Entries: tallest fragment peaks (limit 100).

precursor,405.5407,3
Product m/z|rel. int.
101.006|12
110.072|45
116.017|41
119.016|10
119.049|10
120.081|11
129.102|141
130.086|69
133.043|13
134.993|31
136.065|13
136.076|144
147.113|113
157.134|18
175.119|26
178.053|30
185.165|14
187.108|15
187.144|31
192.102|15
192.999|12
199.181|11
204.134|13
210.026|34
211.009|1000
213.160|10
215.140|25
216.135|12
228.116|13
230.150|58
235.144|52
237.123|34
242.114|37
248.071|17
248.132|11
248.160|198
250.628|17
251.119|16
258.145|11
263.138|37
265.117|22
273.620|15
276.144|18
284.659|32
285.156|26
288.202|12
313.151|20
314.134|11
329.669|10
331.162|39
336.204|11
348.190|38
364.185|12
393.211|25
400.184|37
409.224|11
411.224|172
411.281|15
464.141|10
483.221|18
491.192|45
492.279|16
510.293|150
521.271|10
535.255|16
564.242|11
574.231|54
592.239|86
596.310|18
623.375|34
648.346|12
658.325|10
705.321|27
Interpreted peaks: 129.102 = y1-H2O, 130.086 = y1-NH3, 133.043 = C(cam) immonium, 136.076 = Y immonium, 147.113 = y1, 216.135 = b2, 230.150 = y2-H2O, 248.160 = y2, 313.151 = b3-H2O, 314.134 = b3-NH3, 331.162 = b3, 364.185 = VYT internal, 393.211 = y3-H2O, 411.224 = y3, 491.192 = b4, 492.279 = y4-H2O, 510.293 = y4, 564.242 = a5, 574.231 = b5-H2O, 592.239 = b5, 623.375 = y5, 705.321 = b6
Proposed sequence: KSN[Deamidated]C[Carbamidomethyl]TLVYTK (confident, 99%)
Chemical formula: C52H87N13O18S
Theoretical neutral mass: 1213.6013 Da
Mass error: -0.8 ppm
Cleavages seen: 8 of 9
Residues the ladder does not order: K1-S2

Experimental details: Digest: trypsin. Instrument used: Q Exactive. Fragmentation used: HCD.